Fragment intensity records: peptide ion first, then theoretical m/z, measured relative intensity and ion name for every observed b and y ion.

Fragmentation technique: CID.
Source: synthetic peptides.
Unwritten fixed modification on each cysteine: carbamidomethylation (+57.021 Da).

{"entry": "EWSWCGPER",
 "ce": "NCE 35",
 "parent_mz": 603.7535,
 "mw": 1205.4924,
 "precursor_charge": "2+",
 "MZ": [175.1190, 304.1616, 309.6368, 316.1292, 401.2143, 402.6765, 403.1612, 446.1925, 458.2358, 539.2322, 589.2405, 618.2664, 749.2712, 804.3458, 806.2927, 891.3777, 903.3454, 1032.3879, 1077.4570],
 "i": [1.2, 0.8, 0.1, 6.5, 14.9, 10.0, 3.3, 22.7, 100.0, 2.4, 8.3, 88.9, 3.4, 26.5, 1.4, 34.6, 0.1, 0.9, 0.1],
 "label": ["y1", "y2", "y5++", "b2", "y3", "y6++", "b3", "y7++", "y4", "y8++", "b4", "y5", "b5", "y6", "b6", "y7", "b7", "b8", "y8"]}

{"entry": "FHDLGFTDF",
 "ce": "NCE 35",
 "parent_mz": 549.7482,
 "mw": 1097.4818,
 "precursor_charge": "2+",
 "MZ": [166.0863, 257.1264, 281.1132, 285.1346, 359.1714, 382.1609, 400.1616, 409.6952, 467.2087, 476.2140, 513.2456, 529.2293, 570.2671, 586.2507, 699.3348, 717.3355, 814.3618, 818.3832, 933.4101, 951.4207],
 "i": [27.3, 0.7, 47.6, 7.6, 1.7, 38.0, 10.4, 4.9, 56.2, 32.5, 17.2, 9.1, 13.1, 7.0, 4.3, 97.5, 2.5, 72.8, 100.0, 1.2],
 "label": ["y1", "b4++", "y2", "b2", "b6++", "y3", "b3", "b7++", "b8++", "y8++", "b4", "y4", "b5", "y5", "y6", "b6", "y7", "b7", "b8", "y8"]}

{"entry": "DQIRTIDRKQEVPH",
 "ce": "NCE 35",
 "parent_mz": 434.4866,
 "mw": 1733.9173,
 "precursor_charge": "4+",
 "MZ": [127.0684, 156.0768, 241.1239, 244.0928, 246.4695, 253.1295, 257.1426, 298.5032, 305.1532, 307.6665, 352.1979, 357.1768, 364.2085, 369.2007, 376.2158, 418.9019, 421.7220, 447.2512, 481.2405, 497.9512, 504.7647, 513.2780, 527.2899, 540.6374, 561.3067, 563.8200, 609.2991, 611.8306, 614.3256, 627.8493, 689.8811, 692.3706, 727.4097, 737.3940, 741.9048, 790.4312, 810.4525, 842.4366],
 "i": [0.1, 1.1, 0.1, 5.8, 0.1, 1.9, 1.2, 11.1, 0.4, 0.6, 0.4, 0.5, 0.5, 0.5, 0.3, 0.9, 6.3, 1.3, 0.5, 100.0, 9.0, 0.9, 1.3, 3.9, 2.5, 1.6, 0.1, 2.5, 1.4, 0.1, 0.1, 0.1, 0.1, 0.1, 0.4, 0.1, 0.1, 1.1],
 "label": ["y2++", "y1", "y4++", "b2", "y6+++", "y2", "b4++", "y7+++", "y5++", "b5++", "y3", "b3", "b6++", "y6++", "b9+++", "b10+++", "b7++", "y7++", "y4", "y12+++", "y8++", "b4", "b13+++", "y13+++", "y9++", "b9++", "y5", "y10++", "b5", "b10++", "y11++", "b11++", "b6", "y6", "b12++", "b13++", "y13++", "b7"]}

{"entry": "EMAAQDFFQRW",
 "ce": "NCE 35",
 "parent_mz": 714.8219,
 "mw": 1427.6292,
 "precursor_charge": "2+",
 "MZ": [205.0972, 261.0904, 332.1275, 361.1983, 392.2005, 403.1646, 489.2568, 513.7432, 531.2231, 549.2618, 584.7803, 612.7770, 636.3253, 646.2501, 650.3006, 783.3937, 793.3185, 898.4206, 940.3869, 1026.4792, 1068.4456, 1097.5164, 1168.5535, 1224.5466, 1299.5939],
 "i": [3.0, 6.0, 7.8, 73.7, 1.3, 6.2, 73.2, 18.2, 13.0, 21.8, 30.8, 84.8, 100.0, 14.0, 4.9, 48.9, 13.8, 99.7, 18.2, 55.4, 18.4, 34.0, 29.7, 12.1, 0.4],
 "label": ["y1", "b2", "b3", "y2", "y5++", "b4", "y3", "y7++", "b5", "y8++", "y9++", "b10++", "y4", "b6", "y10++", "y5", "b7", "y6", "b8", "y7", "b9", "y8", "y9", "b10", "y10"]}

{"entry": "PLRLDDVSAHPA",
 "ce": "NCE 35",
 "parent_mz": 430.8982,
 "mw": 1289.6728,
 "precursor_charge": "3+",
 "MZ": [184.1263, 187.1077, 198.1055, 211.1441, 240.6683, 241.6215, 291.1557, 298.1818, 324.1666, 348.6692, 355.6952, 367.2452, 395.2037, 405.2294, 406.1827, 448.7455, 462.7247, 480.3293, 482.2358, 484.2640, 540.7753, 552.7935, 581.3042, 595.3562, 597.3173, 601.3198, 696.3311, 710.3832, 809.4516, 811.3581, 896.4836, 924.4421, 967.5208],
 "i": [0.7, 35.8, 0.1, 1.5, 0.6, 4.9, 2.3, 21.1, 4.3, 0.9, 100.0, 3.0, 11.9, 20.5, 1.6, 3.8, 0.1, 1.8, 60.4, 3.0, 17.4, 35.0, 9.9, 4.9, 27.3, 5.3, 6.5, 19.8, 4.1, 1.0, 0.9, 0.3, 20.1],
 "label": ["b3++", "y2", "y4++", "b2", "b4++", "y5++", "y6++", "b5++", "y3", "y7++", "b6++", "b3", "y4", "b7++", "y8++", "b8++", "y9++", "b4", "y5", "b9++", "y10++", "b10++", "y6", "b5", "y11++", "b11++", "y7", "b6", "b7", "y8", "b8", "y9", "b9"]}

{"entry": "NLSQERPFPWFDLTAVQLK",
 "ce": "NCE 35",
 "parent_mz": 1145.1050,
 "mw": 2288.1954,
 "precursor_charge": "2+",
 "MZ": [388.2554, 443.2249, 487.3239, 517.7977, 558.3610, 572.2675, 628.3146, 659.3637, 659.4086, 701.8488, 728.3686, 759.3622, 772.4927, 781.4243, 815.9042, 825.4213, 859.4749, 887.5197, 901.9467, 923.9962, 951.4809, 972.4897, 988.0255, 1015.5101, 1034.5880, 1069.5425, 1072.0522, 1088.0835, 1220.6674, 1255.6218, 1317.7201, 1402.6902, 1464.7886, 1517.7172, 1561.8413, 1630.8013, 1717.9424, 1731.8489, 1802.8860, 1846.9850, 1901.9545, 1975.0436],
 "i": [9.1, 1.1, 12.6, 0.3, 11.1, 3.2, 5.2, 13.2, 13.2, 3.7, 30.9, 7.8, 58.0, 1.2, 13.6, 2.3, 28.8, 15.7, 24.4, 3.1, 15.7, 50.5, 5.7, 10.8, 13.1, 3.3, 27.7, 12.9, 1.4, 26.0, 22.0, 27.7, 0.9, 100.0, 21.2, 24.1, 6.1, 18.0, 28.3, 1.1, 57.6, 1.7],
 "label": ["y3", "b4", "y4", "y9++", "y5", "b5", "b10++", "y11++", "y6", "b11++", "b6", "b12++", "y7", "y13++", "b13++", "b7", "y14++", "y8", "b15++", "y15++", "b16++", "b8", "y16++", "b17++", "y9", "b9", "b18++", "y18++", "y10", "b10", "y11", "b11", "y12", "b12", "y13", "b13", "y14", "b14", "b15", "y15", "b16", "y16"]}

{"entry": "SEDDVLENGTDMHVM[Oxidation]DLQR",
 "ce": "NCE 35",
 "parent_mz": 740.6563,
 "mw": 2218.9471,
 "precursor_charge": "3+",
 "MZ": [217.0819, 266.1479, 303.1775, 332.1089, 339.6656, 389.1998, 416.2616, 447.1358, 523.2495, 531.2885, 546.2042, 580.7630, 631.2868, 659.7975, 678.3239, 716.8190, 777.3923, 781.3403, 788.3309, 837.8823, 845.3401, 887.4166, 902.3738, 914.4512, 1023.4250, 1045.4917, 1060.4429, 1066.9648, 1160.5187, 1175.4698, 1261.5664, 1306.5104, 1318.5879, 1432.6307],
 "i": [1.6, 0.2, 0.4, 2.6, 0.2, 0.7, 3.1, 4.3, 3.7, 1.5, 10.3, 3.8, 4.9, 15.5, 6.4, 17.9, 0.5, 42.7, 5.5, 100.0, 0.6, 13.6, 1.9, 0.7, 0.4, 2.0, 0.7, 0.5, 0.2, 0.6, 0.1, 0.2, 0.1, 0.1],
 "label": ["b2", "y4++", "y2", "b3", "y5++", "y6++", "y3", "b4", "y8++", "y4", "b5", "y9++", "y10++", "y11++", "y5", "y12++", "y6", "y13++", "b7", "y14++", "b15++", "y15++", "b8", "y7", "b18++", "y8", "b10", "y18++", "y9", "b11", "y10", "b12", "y11", "y12"]}